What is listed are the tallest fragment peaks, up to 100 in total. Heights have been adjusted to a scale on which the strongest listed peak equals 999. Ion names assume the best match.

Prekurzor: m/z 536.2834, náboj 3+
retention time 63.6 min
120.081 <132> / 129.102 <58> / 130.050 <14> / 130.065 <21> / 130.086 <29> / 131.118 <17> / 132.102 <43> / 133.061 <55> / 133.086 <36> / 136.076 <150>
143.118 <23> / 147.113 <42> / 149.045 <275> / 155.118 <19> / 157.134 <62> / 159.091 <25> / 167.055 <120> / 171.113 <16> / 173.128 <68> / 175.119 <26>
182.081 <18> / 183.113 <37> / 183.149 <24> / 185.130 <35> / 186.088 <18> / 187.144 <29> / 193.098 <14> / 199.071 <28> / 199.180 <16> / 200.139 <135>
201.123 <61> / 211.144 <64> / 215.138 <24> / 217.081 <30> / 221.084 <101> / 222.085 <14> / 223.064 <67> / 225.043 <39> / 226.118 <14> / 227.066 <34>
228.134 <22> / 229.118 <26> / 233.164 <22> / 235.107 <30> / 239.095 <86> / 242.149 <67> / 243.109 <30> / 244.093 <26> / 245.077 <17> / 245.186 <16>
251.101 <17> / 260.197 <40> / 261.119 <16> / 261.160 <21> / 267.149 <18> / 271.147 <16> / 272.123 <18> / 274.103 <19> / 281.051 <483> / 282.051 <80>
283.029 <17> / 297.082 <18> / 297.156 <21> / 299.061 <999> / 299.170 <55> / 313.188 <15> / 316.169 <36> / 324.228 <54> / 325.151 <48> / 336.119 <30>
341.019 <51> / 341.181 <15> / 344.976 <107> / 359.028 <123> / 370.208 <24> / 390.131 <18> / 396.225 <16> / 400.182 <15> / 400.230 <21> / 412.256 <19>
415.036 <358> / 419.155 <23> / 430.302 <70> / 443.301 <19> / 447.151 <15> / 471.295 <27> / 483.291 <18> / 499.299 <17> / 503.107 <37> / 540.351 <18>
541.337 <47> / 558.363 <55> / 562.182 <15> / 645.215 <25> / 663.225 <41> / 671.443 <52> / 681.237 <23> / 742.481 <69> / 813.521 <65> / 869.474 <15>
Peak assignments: 147.113 -> y1, 260.197 -> y2, 187.144 -> y3++, 430.302 -> y4, 558.363 -> y5, 671.443 -> y6, 742.481 -> y7, 813.521 -> y8, 245.077 -> b2, 681.237 -> b6, 129.102 -> y1-H2O, 130.086 -> y1-NH3, 541.337 -> y5-NH3, 227.066 -> b2-H2O, 390.131 -> b3-H2O, 447.151 -> b4-H2O, 562.182 -> b5-H2O, 663.225 -> b6-H2O, 217.081 -> a2, 136.076 -> immonium Y
Candidates, best first: {"EDYGDTLAAIQGLLK": "90%"}
Elemental formula: C71H115N17O25 | Theoretical neutral mass: 1605.8250 Da | Precursor error: +2.1 ppm | Intensity explained: 15% | Bond coverage: 10 of 14 | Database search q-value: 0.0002 | Peptide ends: one end was not made by the enzyme

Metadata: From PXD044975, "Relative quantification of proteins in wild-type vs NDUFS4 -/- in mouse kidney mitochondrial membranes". The sample originates from Mus musculus. Sample details: material: kidney mitochondrial membranes; genotype: wild type; health: healthy; time: age 4-5 weeks. The protein sample was treated with trypsin for digestion. Acquisition details: instrument Q Exactive HF, fragmentation HCD.